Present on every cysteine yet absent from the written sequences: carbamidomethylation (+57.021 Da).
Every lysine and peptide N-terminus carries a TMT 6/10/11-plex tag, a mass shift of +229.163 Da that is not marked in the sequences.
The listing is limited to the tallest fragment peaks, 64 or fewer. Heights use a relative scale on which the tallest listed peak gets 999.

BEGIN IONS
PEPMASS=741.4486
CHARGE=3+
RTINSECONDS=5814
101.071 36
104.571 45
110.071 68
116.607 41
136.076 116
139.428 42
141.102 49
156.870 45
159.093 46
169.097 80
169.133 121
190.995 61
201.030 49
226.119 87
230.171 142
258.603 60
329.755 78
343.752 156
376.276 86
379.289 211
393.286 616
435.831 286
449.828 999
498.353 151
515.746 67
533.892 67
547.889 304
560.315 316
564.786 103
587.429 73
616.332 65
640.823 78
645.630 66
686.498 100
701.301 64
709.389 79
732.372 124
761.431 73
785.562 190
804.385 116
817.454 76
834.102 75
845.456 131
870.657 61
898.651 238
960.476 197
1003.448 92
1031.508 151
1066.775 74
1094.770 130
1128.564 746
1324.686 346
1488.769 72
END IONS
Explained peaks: y5 560.315, y7 +ED 804.385, y9 +GV 960.476, y10 +A 1031.508, y11 +P 1128.564, y11^2+ 564.786, y13 +PV 1324.686, b1 +K 587.429, b2 +V 686.498, b2^2+ 343.752, b3 +V 785.562, b3^2+ 393.286, b4 +I 898.651, b4^2+ 449.828, b5^2+ +P 498.353, b6 +V 1094.770, b6^2+ 547.889, a4 870.657, a6 1066.775, PA-28 internal 141.102, PA internal 169.097, PAG internal 226.119, imm. Q 101.071, whole tag 230.171
Shortlist:
- KVVIPVPAGVEDGQTVR | 0.99
Modifications: only the fixed ones; Source protein: DnaJ heat shock protein family (Hsp40) member A3 (DNAJA3, A0ABI7WH61); Protein positions: 301-317

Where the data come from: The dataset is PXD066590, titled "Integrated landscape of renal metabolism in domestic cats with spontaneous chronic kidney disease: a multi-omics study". Organism: Felis catus. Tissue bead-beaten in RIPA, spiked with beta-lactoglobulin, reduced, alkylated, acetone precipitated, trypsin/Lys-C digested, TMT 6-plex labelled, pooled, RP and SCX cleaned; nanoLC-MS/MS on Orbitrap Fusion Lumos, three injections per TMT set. Sample details: material: kidney medulla. Protease for the digest: trypsin. Tandem mass spectra were obtained on Orbitrap Fusion Lumos.